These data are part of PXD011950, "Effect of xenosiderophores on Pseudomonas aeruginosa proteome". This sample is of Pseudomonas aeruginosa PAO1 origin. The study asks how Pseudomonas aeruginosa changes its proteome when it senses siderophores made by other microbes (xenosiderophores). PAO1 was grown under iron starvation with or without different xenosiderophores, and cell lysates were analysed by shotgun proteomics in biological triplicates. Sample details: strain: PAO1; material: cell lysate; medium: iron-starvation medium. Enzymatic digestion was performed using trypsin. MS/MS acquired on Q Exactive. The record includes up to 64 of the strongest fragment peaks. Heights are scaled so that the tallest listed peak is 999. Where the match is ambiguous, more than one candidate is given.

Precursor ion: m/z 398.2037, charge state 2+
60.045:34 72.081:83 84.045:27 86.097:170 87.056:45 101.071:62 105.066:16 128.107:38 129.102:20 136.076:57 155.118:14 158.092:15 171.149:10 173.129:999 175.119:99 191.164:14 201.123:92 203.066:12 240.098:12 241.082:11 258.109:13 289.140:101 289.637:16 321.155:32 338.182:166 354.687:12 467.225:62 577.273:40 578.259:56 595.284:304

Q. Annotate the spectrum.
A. 173.129 is a2; 595.284 is y5; 86.097 is Imm-L/I; 338.182 is y2; 289.140 is y5-H2O 2+; 175.119 is y1; 201.123 is b2; 467.225 is y3; 136.076 is Imm-Y; 578.259 is y5-NH3; 577.273 is y5-H2O; 60.045 is Imm-S; 321.155 is y2-NH3; 84.045 is Imm-E-H2O; 158.092 is y1-NH3; 258.109 is internal GAE; 240.098 is internal GAE-H2O

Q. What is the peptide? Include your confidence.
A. LSGAEYR (95%)